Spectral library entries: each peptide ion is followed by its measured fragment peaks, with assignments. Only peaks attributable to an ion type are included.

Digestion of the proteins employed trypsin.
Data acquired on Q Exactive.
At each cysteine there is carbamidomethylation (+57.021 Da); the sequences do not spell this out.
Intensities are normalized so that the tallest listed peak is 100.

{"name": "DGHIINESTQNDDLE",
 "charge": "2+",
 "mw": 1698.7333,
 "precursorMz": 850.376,
 "data": {"226.082": [8, "int NE-H2O"],"230.077": [16, "int ND"],"230.114": [7, "int TQ"],"231.061": [2, "int DD"],"243.108": [2, "int QN"],"244.093": [3, "int NE"],"251.150": [4, "int HI"],"261.145": [18, "y2"],"282.120": [2, "a3"],"292.104": [8, "b3-H2O"],"308.171": [3, "int GHI"],"310.115": [100, "b3"],"345.106": [18, "int NDD"],"358.135": [2, "int QND"],"395.202": [13, "a4"],"423.199": [76, "b4"],"473.161": [5, "int QNDD"],"508.287": [4, "a5"],"518.276": [4, "b5-H2O"],"536.284": [58, "b5"],"650.329": [16, "b6"],"761.357": [3, "b7-H2O"],"762.348": [11, "b7-NH3"],"779.367": [53, "b7"],"848.395": [16, "b8-H2O"],"866.398": [21, "b8"],"949.437": [7, "b9-H2O"],"967.438": [4, "b9"],"1078.483": [5, "b10-NH3"],"1095.515": [7, "b10"]}}
ID confidence: confident

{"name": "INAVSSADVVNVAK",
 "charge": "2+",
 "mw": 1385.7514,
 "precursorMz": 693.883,
 "data": {"158.092": [5, "int NA-CO"],"169.097": [3, "int VS-H2O"],"171.113": [3, "int AV"],"186.087": [13, "int NA"],"186.123": [3, "int VN-CO"],"187.108": [3, "int VS"],"200.139": [8, "a2"],"211.108": [13, "b2-NH3"],"214.119": [10, "int VN"],"218.150": [10, "y2"],"228.134": [100, "b2"],"274.104": [3, "int SAD"],"281.160": [4, "b3-H2O"],"282.143": [3, "b3-NH3"],"285.155": [8, "int NAV"],"299.171": [90, "b3"],"313.187": [8, "int VVN"],"317.217": [3, "y3"],"345.176": [3, "int AVSS"],"361.132": [15, "int SSAD"],"373.173": [3, "int SADV"],"428.215": [3, "int DVVN"],"431.261": [27, "y4"],"530.331": [15, "y5"],"629.398": [16, "y6"],"685.360": [3, "p-NH3^2"],"744.429": [5, "y7"],"902.494": [10, "y9"],"989.523": [72, "y10"],"1088.608": [6, "y11"],"1159.636": [7, "y12"]}}
ID confidence: confident

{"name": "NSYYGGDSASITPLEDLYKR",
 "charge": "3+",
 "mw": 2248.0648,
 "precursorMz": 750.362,
 "data": {"173.128": [2, "int SI-CO"],"174.087": [9, "a2"],"175.119": [9, "y1"],"183.149": [4, "int PL-CO"],"184.072": [1, "b2-H2O"],"185.056": [1, "b2-NH3"],"201.123": [3, "int SI"],"202.082": [9, "b2"],"203.066": [1, "int DS"],"211.144": [3, "int PL"],"215.139": [2, "int IT"],"221.092": [1, "int YG"],"230.076": [2, "int GGD"],"278.114": [1, "int YGG"],"286.183": [1, "y2-NH3"],"347.135": [9, "b3-H2O"],"348.116": [7, "b3-NH3"],"358.163": [1, "int LED"],"365.145": [20, "b3"],"393.141": [5, "int YGGD"],"414.166": [1, "int SYY"],"455.212": [4, "int PLED"],"466.280": [2, "y3"],"567.813": [2, "y9^2"],"579.361": [20, "y4"],"694.383": [10, "y5"],"731.365": [1, "int PLEDLY"],"823.430": [10, "y6"],"824.419": [14, "y15-NH3^2"],"1033.566": [100, "y8"],"1134.615": [49, "y9"],"1247.691": [8, "y10"],"1334.729": [24, "y11"]}}
ID confidence: confident

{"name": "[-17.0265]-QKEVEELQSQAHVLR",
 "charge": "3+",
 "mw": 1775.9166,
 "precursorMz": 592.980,
 "data": {"175.119": [26, "y1"],"185.092": [16, "b3^2"],"201.124": [16, "int EV-CO"],"222.123": [23, "b2-H2O"],"229.118": [10, "int EV"],"240.134": [33, "b2"],"241.081": [9, "int EE-H2O"],"242.150": [5, "int LQ"],"259.092": [14, "int EE"],"262.669": [3, "y4^2"],"288.203": [16, "y2"],"351.166": [33, "b3-H2O"],"353.706": [3, "y6-NH3^2"],"358.159": [4, "int EVE"],"369.177": [25, "b3"],"387.270": [21, "y3"],"461.252": [2, "y8-NH3^2"],"524.329": [36, "y4"],"579.279": [3, "b5-H2O"],"595.368": [42, "y5"],"723.429": [25, "y6"],"810.458": [100, "y7"],"921.491": [23, "y8-NH3"],"938.515": [28, "y8"],"1051.602": [11, "y9"]}}
ID confidence: confident